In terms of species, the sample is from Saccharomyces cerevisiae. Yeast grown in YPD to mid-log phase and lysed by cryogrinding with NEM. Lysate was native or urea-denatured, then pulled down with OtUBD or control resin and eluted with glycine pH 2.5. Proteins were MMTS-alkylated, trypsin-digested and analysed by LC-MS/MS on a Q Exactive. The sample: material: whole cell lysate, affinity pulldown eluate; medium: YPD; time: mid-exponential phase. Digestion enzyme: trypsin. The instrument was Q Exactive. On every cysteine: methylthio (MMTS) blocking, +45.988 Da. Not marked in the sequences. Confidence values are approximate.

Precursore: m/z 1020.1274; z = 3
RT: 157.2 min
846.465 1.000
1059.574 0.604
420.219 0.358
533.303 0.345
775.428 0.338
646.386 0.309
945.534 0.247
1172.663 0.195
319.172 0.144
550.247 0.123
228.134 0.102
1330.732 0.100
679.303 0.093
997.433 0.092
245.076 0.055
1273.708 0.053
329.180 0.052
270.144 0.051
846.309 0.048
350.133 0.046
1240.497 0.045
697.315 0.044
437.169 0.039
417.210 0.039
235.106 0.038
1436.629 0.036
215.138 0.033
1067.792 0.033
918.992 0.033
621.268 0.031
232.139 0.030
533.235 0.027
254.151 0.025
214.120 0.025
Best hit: LSSFDFGNENEDEDEGTLNVAEIITSGR
Posterior probability: 99%
Competing matches: none close
Modifications: none
Elemental formula: C128H196N34O53
Error: -2.7 ppm
Backbone bonds with an ion: 16 of 27
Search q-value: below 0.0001
Observed mass: 3057.360 Da
Order not shown by the fragments: L1-D5, G7-E9, N10-E11, D12-E15, G27-R28
Assigned peaks:
m/z 214.120: NV internal
m/z 215.138: TL internal
m/z 228.134: LN internal
m/z 232.139: y2
m/z 235.106: SF internal
m/z 245.076: ED internal
m/z 270.144: b3-H2O
m/z 319.172: y3
m/z 329.180: TLN internal
m/z 350.133: SFD internal
m/z 417.210: b4-H2O
m/z 420.219: y4
m/z 533.303: y5
m/z 550.247: b5
m/z 646.386: y6
m/z 679.303: b6-H2O
m/z 697.315: b6
m/z 775.428: y7
m/z 846.465: y8
m/z 945.534: y9
m/z 997.433: b9
m/z 1059.574: y10
m/z 1172.663: y11
m/z 1240.497: b11
m/z 1273.708: y12
m/z 1330.732: y13